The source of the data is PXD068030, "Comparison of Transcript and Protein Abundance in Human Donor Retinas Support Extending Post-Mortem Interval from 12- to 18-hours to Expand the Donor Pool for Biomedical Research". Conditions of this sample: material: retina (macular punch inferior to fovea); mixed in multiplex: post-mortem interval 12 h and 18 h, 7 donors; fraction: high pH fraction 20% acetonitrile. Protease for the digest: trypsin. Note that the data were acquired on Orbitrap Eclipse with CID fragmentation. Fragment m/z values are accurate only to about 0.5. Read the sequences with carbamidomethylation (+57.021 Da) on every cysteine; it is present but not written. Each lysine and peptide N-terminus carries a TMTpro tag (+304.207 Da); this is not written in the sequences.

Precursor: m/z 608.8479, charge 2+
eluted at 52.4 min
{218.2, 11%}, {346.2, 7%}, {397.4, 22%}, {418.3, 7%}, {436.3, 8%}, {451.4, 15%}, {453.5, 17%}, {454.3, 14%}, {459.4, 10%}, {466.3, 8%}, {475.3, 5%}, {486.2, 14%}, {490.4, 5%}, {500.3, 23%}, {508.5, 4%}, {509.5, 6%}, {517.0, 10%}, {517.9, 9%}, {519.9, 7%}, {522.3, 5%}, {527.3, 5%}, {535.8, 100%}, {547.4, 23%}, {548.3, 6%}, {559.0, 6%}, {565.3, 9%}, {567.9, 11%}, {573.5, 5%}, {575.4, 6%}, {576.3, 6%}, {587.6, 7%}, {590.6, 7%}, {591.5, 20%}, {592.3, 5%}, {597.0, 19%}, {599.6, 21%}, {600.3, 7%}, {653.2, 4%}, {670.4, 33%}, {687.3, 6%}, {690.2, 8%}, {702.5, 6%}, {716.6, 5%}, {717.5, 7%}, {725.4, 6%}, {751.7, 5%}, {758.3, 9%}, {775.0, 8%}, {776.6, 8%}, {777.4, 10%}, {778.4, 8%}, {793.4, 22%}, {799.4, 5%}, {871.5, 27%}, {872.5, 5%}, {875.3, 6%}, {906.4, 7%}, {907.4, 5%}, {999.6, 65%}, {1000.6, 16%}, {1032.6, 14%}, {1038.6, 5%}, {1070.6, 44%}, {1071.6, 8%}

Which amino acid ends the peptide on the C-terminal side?
Glutamine (Q).

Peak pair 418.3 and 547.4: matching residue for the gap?
With a residue mass of 129.0, glutamate (E) matches the gap of 129.1.

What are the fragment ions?
218.2: y2 | 346.2: y3 | 459.4: y4 | 573.5: y5 | 670.4: y6 | 799.4: y7 | 418.3: b1 | 547.4: b2 | 758.3: b4 | 871.5: b5 | 999.6: b6 | 1070.6: b7 | 548.3: b2 isotope | 872.5: b5 isotope | 1000.6: b6 isotope | 1071.6: b7 isotope

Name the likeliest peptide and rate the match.
LEPNLQAQ
Estimated probability: 99%

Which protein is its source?
AP-2 complex subunit alpha-2 (AP2A2, O94973), residues 907 to 914.

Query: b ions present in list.
b1, b2, b4, b5, b6 and b7.